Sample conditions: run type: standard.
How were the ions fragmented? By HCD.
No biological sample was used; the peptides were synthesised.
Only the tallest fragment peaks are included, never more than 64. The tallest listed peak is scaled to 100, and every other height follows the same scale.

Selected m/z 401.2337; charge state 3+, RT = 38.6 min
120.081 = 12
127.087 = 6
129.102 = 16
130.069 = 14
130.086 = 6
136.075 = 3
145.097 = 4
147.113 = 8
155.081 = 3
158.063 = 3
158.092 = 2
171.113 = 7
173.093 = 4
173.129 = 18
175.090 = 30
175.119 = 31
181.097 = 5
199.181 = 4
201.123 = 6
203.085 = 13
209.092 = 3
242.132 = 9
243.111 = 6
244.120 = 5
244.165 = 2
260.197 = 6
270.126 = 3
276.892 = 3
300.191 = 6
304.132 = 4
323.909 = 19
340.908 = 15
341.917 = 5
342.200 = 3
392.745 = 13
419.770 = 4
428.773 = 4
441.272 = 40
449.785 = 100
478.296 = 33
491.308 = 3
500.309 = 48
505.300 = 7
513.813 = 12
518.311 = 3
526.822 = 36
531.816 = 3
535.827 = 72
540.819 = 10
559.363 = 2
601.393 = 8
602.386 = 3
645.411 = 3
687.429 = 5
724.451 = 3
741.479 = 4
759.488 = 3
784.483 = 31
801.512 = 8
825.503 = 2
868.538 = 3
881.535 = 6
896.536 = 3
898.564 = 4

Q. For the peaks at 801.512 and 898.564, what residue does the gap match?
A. Gap: 97.052 | Match: proline (P) | Residue mass: 97.053

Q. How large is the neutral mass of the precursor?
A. 1200.679 Da, from (m/z − 1.00728) × 3.

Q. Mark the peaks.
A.
y1 +R 175.119
y6 801.512
y7 +P 898.564
y7^2 449.785
y7^3 300.191
y8^2 +T 500.309
y9^2 +A 535.827
b2 +MA 203.085
b3 +T 304.132
y1-NH3 158.092
y5-NH3 687.429
y6-NH3 784.483
y6-NH3^2 392.745
y7-NH3 881.535
y7-NH3^2 441.272
y8-H2O^2 491.308
y9-H2O^2 526.822
a2 175.090
internal AT-CO 145.097
internal AT-H2O 155.081
internal AT 173.093
internal PPFRLI 724.451
F immonium 120.081

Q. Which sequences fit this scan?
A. MATPPFRLIR
ID confidence: confident, 99%
Other possibilities: -